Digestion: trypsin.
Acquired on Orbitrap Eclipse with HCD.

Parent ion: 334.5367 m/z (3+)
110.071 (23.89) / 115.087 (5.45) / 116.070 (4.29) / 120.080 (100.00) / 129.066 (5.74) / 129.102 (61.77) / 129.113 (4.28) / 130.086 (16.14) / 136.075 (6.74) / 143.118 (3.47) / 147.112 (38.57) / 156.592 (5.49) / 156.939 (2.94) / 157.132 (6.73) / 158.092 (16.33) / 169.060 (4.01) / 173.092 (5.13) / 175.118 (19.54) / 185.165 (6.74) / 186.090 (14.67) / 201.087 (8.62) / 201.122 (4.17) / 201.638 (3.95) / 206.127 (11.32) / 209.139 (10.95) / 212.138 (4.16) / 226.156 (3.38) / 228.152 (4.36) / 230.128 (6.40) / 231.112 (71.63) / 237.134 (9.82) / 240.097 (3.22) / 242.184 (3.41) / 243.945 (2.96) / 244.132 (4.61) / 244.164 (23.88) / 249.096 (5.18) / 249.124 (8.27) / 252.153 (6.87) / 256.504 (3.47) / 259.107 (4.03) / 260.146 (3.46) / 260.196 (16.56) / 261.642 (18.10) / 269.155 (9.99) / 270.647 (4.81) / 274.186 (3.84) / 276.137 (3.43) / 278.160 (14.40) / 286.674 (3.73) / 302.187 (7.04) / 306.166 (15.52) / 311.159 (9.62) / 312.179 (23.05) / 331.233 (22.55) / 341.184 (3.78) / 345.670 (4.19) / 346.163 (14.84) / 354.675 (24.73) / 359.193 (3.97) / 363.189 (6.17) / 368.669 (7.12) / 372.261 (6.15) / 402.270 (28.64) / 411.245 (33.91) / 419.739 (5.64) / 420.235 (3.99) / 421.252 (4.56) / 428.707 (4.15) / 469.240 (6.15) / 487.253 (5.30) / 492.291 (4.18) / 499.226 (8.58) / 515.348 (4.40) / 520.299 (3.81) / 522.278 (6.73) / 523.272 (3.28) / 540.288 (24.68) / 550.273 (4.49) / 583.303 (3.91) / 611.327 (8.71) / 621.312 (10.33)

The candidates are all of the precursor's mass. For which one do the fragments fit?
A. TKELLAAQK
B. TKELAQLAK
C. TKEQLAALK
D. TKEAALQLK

It's C: TKEQLAALK. Per candidate, the matched b and y ions number 2 for A, 3 for B, 8 for C and 3 for D.

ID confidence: near certain, 99%
Annotation: 147.11 (y_1), 260.20 (y_2), 331.23 (y_3), 402.27 (y_4), 201.64 (y_4++), 515.35 (y_5), 359.19 (b_3), 487.25 (b_4), 129.10 (y_1-H2O), 130.09 (y_1-NH3), 242.18 (y_2-H2O), 212.14 (b_2-H2O), 341.18 (b_3-H2O), 469.24 (b_4-H2O), 583.30 (b_5-NH3), 419.74 (b_8-NH3++)